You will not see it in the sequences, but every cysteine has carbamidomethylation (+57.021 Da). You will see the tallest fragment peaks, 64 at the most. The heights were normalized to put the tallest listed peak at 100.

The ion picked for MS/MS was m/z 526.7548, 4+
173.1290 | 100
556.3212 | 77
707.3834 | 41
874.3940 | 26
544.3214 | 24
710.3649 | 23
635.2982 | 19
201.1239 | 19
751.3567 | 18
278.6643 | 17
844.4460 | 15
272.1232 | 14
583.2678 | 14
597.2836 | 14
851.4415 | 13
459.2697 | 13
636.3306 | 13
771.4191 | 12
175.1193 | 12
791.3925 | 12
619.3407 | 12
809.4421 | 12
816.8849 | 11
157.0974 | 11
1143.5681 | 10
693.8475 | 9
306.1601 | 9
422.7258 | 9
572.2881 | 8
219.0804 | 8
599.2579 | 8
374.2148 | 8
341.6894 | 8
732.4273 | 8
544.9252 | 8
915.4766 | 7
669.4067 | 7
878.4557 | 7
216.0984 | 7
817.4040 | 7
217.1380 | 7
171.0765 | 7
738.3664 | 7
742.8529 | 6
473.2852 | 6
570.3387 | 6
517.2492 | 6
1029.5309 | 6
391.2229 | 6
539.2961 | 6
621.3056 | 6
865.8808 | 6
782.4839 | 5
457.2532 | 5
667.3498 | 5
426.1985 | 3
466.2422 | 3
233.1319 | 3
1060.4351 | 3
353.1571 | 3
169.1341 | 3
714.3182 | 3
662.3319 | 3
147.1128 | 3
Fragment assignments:
  157.0974 int GV
  173.1290 a2
  175.1193 y1
  201.1239 b2
  272.1232 int GVD
  374.2148 y3
  422.7258 y7^2
  473.2852 y4
  544.3214 y5
  544.9252 y14^3
  572.2881 y10^2
  583.2678 y15^3
  635.2982 y17^3
  636.3306 y11^2
  693.8475 y12^2
  707.3834 y6
  742.8529 y13-NH3^2
  751.3567 y13^2
  816.8849 y14^2
  844.4460 y7
  874.3940 y15^2
  915.4766 y8
  1029.5309 y9
  1143.5681 y10
Sequences that fit:
* SLGVDMDDKNNAHYAVQAR | 99%
Modifications: none; Error: +4.6 ppm; Explained intensity: 53%; Bond coverage: 15 of 18; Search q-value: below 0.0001; Protein: GTP-binding protein 4 (Gtpbp4, Q99ME9)
Probable second peptide in the scan: MLSHQLVSQPGLNR/3 at m/z 527.29, with y4 459.2697, y5 556.3212, b5 597.2836, b6 710.3649

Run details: The sample comes from Mus musculus. Digested with trypsin. Instrument: Q Exactive; fragmentation: HCD.